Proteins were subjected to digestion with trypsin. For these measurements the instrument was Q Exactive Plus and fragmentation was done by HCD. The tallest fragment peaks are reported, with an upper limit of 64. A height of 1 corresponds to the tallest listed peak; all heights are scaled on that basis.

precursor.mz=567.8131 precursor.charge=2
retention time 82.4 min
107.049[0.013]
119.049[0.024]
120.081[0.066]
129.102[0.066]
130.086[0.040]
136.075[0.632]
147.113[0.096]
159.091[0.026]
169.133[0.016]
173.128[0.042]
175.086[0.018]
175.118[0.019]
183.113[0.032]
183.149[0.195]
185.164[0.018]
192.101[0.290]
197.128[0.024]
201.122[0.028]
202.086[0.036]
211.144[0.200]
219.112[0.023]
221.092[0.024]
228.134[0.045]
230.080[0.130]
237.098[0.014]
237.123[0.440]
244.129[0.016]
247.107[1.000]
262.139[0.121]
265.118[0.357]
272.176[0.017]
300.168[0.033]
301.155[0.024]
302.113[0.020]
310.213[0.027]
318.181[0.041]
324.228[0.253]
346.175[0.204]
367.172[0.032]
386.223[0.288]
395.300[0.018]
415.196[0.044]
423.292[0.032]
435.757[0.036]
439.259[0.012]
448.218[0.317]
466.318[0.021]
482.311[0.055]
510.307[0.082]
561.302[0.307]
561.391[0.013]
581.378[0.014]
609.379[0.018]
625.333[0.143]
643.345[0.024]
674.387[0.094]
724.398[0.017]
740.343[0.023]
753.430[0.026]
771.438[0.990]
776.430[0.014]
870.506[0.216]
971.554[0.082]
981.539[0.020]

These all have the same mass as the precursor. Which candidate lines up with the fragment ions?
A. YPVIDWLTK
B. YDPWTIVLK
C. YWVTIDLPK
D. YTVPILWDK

It's D: YTVPILWDK.

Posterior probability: 0.99
Peak annotations:
  129.102 y1-H2O
  130.086 y1-NH3
  136.075 Imm-Y
  147.113 y1
  159.091 Imm-W
  169.133 int(VP-CO)
  173.128 int(TV-CO)
  183.113 int(TV-H2O)
  183.149 int(PI-CO)
  197.128 int(VP)
  201.122 int(TV)
  211.144 int(PI)
  237.123 a2
  244.129 y2-H2O
  247.107 b2-H2O
  262.139 y2
  265.118 b2
  272.176 int(LW-CO)
  300.168 int(LW)
  302.113 int(WD)
  310.213 int(VPI)
  324.228 int(PIL)
  346.175 b3-H2O
  386.223 y6++
  415.196 int(LWD)
  435.757 y7++
  448.218 y3
  510.307 int(PILW)
  561.302 y4
  625.333 int(PILWD)
  674.387 y5
  753.430 y6-H2O
  771.438 y6
  870.506 y7
  971.554 y8